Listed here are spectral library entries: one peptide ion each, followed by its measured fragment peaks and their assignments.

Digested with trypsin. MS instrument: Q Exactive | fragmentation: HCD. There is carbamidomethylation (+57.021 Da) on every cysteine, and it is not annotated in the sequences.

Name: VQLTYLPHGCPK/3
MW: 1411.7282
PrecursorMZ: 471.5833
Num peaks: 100
101.072 45 Imm-Q
102.056 50
104.053 75
110.072 188 Imm-H
117.103 101
120.081 999
129.103 150 y1-H2O
130.087 58 y1-NH3
136.076 305 Imm-Y
143.082 127
143.118 54
147.113 94 y1
158.092 26
159.091 26
167.081 40
169.134 60
175.120 151
183.148 36
187.142 37
189.085 41
191.085 75
191.116 37
194.080 26
196.144 43
197.128 89
201.123 28
204.133 35
207.113 189
209.104 56
211.108 55 b2-NH3
214.154 32
215.139 43
217.080 29
217.135 28
219.112 25
219.148 40
223.154 31
224.137 27
228.135 103 b2
235.107 32
237.123 77
244.166 45 y2
249.158 30
251.119 43
251.150 25
261.154 37
265.118 67
288.201 28
297.193 45
299.640 30 y5++
325.188 72
348.167 74 y6++
351.200 27
358.212 67
360.192 68 int(LTY-H2O)
361.183 67
362.187 74
363.184 35
372.214 53
378.201 34 int(LTY)
398.884 39
412.255 73
432.555 38
452.168 41 int(PHGC)
461.212 57 y4
462.722 65
516.272 27
517.274 126
518.278 180
536.284 44
537.269 27
555.229 29
556.231 56
574.240 40
575.248 49
588.314 69
589.313 124
590.317 140
597.823 38
598.264 29
619.333 27
637.309 28
655.306 52
656.303 65
673.314 65
674.316 72
676.311 32
683.355 54
695.330 291 y6
697.320 39
706.354 34
707.362 75
708.352 26
736.380 60
737.385 66
739.377 26
808.413 45 y7
969.474 28
971.460 35 y8
1072.509 27 y9
Conf.: 0.99